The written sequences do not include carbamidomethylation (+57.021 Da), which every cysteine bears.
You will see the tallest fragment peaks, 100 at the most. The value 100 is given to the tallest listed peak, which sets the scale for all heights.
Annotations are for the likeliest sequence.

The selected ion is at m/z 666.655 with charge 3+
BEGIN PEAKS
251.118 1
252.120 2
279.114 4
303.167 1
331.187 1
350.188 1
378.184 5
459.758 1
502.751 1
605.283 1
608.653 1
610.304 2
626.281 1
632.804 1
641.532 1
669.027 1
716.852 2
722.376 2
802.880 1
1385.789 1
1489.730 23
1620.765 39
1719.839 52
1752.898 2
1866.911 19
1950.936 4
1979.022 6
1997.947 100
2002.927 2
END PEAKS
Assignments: 1997.947 is precursor, 1719.839 is y14, 1620.765 is y13, 1489.730 is y12, 1866.911 is y15, 378.184 is b3, 279.114 is b2, 716.852 is y11^2, 610.304 is y9^2, 251.118 is a2, 350.188 is a3
Proposed peptides:
1. MFVMGVNHEK(+86.04)YDNSLK, 35%
2. other, 65%
Observed mass: 1996.943 Da

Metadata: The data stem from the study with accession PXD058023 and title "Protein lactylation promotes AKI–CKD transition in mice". Sample: Mus musculus. Sample conditions: material: kidney. The digesting enzyme was trypsin. MS instrument: timsTOF Pro. Fragment peaks have been charge-reduced to 1+ wherever their charge could be determined.